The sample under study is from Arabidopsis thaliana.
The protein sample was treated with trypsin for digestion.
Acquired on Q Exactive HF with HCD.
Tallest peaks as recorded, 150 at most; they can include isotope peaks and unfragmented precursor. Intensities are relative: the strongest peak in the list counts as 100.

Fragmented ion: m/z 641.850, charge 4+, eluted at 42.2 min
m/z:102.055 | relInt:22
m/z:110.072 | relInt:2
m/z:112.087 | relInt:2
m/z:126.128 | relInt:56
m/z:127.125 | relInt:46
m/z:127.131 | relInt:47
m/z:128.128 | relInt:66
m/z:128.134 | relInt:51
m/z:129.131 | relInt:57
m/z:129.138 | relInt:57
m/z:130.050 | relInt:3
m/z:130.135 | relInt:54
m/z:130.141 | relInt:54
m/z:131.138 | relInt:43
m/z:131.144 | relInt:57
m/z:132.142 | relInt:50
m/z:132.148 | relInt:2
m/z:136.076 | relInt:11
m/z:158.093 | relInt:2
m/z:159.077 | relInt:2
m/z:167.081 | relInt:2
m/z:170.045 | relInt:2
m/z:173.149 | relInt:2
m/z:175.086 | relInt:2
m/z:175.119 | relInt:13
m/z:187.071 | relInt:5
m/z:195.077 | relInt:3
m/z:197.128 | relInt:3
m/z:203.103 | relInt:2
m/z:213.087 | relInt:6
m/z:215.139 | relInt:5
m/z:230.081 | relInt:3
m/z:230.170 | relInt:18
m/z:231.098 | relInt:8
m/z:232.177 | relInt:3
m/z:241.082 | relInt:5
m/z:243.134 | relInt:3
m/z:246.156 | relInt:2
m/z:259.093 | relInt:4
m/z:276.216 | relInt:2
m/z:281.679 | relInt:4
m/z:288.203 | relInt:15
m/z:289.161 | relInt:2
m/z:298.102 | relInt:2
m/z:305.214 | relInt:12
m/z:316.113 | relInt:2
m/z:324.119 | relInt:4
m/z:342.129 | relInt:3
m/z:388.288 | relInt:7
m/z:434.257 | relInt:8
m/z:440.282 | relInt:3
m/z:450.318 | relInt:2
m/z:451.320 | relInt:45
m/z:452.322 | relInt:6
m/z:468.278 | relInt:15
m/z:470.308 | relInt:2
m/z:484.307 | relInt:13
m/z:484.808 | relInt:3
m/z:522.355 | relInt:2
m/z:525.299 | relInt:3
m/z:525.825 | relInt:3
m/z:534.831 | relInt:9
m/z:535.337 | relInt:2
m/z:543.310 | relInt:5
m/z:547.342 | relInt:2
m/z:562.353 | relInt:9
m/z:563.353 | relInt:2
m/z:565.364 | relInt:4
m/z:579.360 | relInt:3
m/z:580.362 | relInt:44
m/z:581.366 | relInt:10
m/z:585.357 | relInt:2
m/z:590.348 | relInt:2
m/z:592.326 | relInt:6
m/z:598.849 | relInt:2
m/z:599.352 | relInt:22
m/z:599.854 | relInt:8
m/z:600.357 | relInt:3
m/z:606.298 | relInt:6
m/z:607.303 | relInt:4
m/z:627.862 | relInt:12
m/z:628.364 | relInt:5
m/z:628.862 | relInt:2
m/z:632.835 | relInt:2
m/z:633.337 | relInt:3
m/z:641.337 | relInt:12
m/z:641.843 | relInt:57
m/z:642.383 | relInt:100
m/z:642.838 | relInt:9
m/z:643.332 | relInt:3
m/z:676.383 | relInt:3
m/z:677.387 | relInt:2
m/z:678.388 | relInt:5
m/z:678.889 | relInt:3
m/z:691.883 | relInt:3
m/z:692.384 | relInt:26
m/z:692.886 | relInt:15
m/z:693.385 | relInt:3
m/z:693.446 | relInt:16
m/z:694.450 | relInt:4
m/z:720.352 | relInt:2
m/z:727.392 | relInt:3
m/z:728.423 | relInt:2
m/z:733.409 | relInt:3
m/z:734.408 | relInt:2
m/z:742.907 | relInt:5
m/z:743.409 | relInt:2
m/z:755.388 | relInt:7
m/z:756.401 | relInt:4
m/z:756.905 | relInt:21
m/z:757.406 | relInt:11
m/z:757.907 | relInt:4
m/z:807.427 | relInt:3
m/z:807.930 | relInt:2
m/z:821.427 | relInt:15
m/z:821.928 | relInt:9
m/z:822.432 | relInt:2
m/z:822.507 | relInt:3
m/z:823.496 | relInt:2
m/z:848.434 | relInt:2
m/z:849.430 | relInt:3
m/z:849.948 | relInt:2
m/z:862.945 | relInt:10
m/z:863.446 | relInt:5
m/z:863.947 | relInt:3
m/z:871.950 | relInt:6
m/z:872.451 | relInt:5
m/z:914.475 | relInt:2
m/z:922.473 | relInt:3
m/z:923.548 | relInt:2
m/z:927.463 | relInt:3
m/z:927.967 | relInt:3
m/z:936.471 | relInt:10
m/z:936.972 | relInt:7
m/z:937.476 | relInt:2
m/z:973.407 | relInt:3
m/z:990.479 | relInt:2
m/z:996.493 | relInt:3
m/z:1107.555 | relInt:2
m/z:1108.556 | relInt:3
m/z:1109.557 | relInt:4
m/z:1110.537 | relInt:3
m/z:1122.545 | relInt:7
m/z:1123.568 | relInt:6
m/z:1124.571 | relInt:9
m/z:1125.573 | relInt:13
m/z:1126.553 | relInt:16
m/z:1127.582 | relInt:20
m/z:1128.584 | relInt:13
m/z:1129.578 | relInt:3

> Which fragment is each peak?
102.055 = imm(E); 126.128 = tag reporter; 127.125 = tag reporter; 127.131 = tag reporter; 128.128 = tag reporter; 128.134 = tag reporter; 129.131 = tag reporter; 129.138 = tag reporter; 130.135 = tag reporter; 130.141 = tag reporter; 131.138 = tag reporter; 131.144 = tag reporter; 132.142 = tag reporter; 132.148 = tag reporter; 159.077 = int(EG-CO); 187.071 = int(EG); 203.103 = int(TE-CO); 213.087 = int(TE-H2O); 215.139 = int(EI-CO); 231.098 = int(TE); 241.082 = int(EE-H2O); 243.134 = int(EI); 259.093 = int(EE); 281.679 = y2-H2O++; 298.102 = int(EGE-H2O); 305.214 = tag ion; 316.113 = int(EGE); 434.257 = b1; 451.320 = y1; 452.322 = y1 iso1; 484.307 = b3++; 484.808 = b3++ iso1; 525.825 = b4-H2O++; 534.831 = b4++; 535.337 = b4++ iso1; 562.353 = y2-H2O; 563.353 = y2-H2O iso1; 580.362 = y2; 581.366 = y2 iso1; 590.348 = b5-H2O++; 599.352 = b5++; 599.854 = b5++ iso1; 600.357 = b5++ iso2; 627.862 = b6++; 628.364 = b6++ iso1; 628.862 = b6++ iso2; 692.384 = b7++; 692.886 = b7++ iso1; 693.385 = b7++ iso2; 693.446 = y3; 694.450 = y3 iso1; 756.905 = b8++; 757.406 = b8++ iso1; 757.907 = b8++ iso2; 821.427 = b9++; 821.928 = b9++ iso1; 822.432 = b9++ iso2; 862.945 = b10-H2O++; 863.446 = b10-H2O++ iso1; 863.947 = b10-H2O++ iso2; 871.950 = b10++; 872.451 = b10++ iso1; 927.463 = b11-H2O++; 927.967 = b11-H2O++ iso1; 936.471 = b11++; 936.972 = b11++ iso1; 937.476 = b11++ iso2

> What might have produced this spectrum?
[TMTpro]-ETK[TMTpro]TEGEEETEIEK[TMTpro]
Conf.: 0.99